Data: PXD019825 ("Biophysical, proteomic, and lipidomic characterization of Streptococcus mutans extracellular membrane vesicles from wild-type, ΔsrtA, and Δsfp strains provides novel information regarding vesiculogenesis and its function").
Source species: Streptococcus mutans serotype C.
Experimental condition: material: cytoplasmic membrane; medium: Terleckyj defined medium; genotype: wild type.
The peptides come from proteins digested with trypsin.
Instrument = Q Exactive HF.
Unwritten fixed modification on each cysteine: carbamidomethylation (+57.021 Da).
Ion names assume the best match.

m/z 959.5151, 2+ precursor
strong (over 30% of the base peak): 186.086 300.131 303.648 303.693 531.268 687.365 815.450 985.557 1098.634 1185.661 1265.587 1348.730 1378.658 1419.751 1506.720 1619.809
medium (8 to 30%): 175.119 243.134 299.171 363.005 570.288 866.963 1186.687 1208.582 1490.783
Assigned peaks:
175.119: y1+
687.365: y6+
815.450: y7+
985.557: y9+
1098.634: y10+
1185.661: y11+
1348.730: y12+
1419.751: y13+
1490.783: y14+
866.963: y16++
186.086: b2+
299.171: b3+
570.288: b6+
243.134: int LE
Best hit: GQLEAAYSLGIKPVNAMR
Conf.: very strong, 99%
Modifications: none | Calculated mass: 1917.0142 Da | Mass error: +0.7 ppm | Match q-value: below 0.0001 | Source protein: Amino acid ABC transporter permease (IGS65_005120, A0AAX1K187) | Organism: Streptococcus mutans | Neutral mass: 1917.016 Da
Probable second peptide in the scan: GNQIQIGGNETYIPVCR (2+), giving b3+ 300.131, y4+ 531.268, y11+ 1265.587, y13+ 1506.720, y14+ 1619.809